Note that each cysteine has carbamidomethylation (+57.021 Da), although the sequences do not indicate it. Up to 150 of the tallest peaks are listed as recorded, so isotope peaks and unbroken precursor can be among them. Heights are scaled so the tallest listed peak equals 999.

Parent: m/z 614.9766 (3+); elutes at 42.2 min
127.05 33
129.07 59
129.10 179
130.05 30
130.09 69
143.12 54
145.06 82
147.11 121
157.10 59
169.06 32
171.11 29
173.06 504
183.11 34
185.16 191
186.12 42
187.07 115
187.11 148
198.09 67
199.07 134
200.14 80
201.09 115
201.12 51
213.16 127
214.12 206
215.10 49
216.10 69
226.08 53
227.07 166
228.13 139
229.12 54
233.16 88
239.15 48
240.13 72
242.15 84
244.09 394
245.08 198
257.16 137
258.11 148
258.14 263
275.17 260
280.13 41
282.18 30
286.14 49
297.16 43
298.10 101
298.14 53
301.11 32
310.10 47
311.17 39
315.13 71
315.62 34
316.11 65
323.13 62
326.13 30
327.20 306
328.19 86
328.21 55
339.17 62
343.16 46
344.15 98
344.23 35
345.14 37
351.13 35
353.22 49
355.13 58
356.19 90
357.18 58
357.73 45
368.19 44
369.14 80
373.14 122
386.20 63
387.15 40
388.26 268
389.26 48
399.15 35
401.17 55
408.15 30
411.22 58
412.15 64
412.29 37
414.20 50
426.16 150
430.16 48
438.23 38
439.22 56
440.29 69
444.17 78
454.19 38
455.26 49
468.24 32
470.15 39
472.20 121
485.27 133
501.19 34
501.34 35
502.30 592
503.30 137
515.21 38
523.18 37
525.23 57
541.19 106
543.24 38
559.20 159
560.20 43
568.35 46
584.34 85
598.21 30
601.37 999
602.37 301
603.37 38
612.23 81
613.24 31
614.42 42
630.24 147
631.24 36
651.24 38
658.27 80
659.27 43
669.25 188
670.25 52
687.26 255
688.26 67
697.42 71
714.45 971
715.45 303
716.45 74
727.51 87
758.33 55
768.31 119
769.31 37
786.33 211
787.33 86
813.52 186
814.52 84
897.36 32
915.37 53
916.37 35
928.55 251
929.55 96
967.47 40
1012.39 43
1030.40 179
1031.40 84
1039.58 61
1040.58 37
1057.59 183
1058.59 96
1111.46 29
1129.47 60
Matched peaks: [(147.11, "y1"), (275.17, "y2"), (388.26, "y3"), (502.30, "y4"), (601.37, "y5"), (714.45, "y6"), (357.73, "y6^2"), (813.52, "y7"), (1039.58, "y9"), (145.06, "b2"), (216.10, "b3"), (345.14, "b4"), (1030.40, "b11"), (1129.47, "b12"), (129.10, "y1-H2O"), (130.09, "y1-NH3"), (257.16, "y2-H2O"), (258.14, "y2-NH3"), (485.27, "y4-NH3"), (584.34, "y5-NH3"), (697.42, "y6-NH3"), (127.05, "b2-H2O"), (198.09, "b3-H2O"), (687.26, "b8-H2O"), (786.33, "b9-H2O"), (915.37, "b10-H2O"), (1012.39, "b11-H2O"), (1111.46, "b12-H2O"), (258.11, "internal-GAE"), (315.13, "internal-GAEG"), (326.13, "internal-VEN(-17.03)"), (327.20, "internal-IVN"), (356.19, "internal-NLQ"), (439.22, "internal-EN(-17.03)VI"), (440.29, "internal-IVNL"), (455.26, "internal-VNLQ"), (328.21, "internal-IVN isotope"), (389.26, "y3 isotope"), (503.30, "y4 isotope"), (602.37, "y5 isotope"), (603.37, "y5 2nd isotope"), (688.26, "b8-H2O isotope"), (715.45, "y6 isotope"), (716.45, "y6 2nd isotope"), (787.33, "b9-H2O isotope"), (814.52, "y7 isotope"), (916.37, "b10-H2O isotope"), (1031.40, "b11 isotope")]
Rank 1: SGAEGSSEVEN(-17.03)VIVNLQK
Confidence in the match: favoured, 75%
Runners-up: another sequence or form (outside chance, 25%)
Measured neutral mass: 1841.908 Da

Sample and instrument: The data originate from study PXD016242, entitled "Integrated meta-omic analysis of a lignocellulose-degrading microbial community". Proteins were proteolysed with trypsin. Note that the data were acquired on Q Exactive with HCD fragmentation.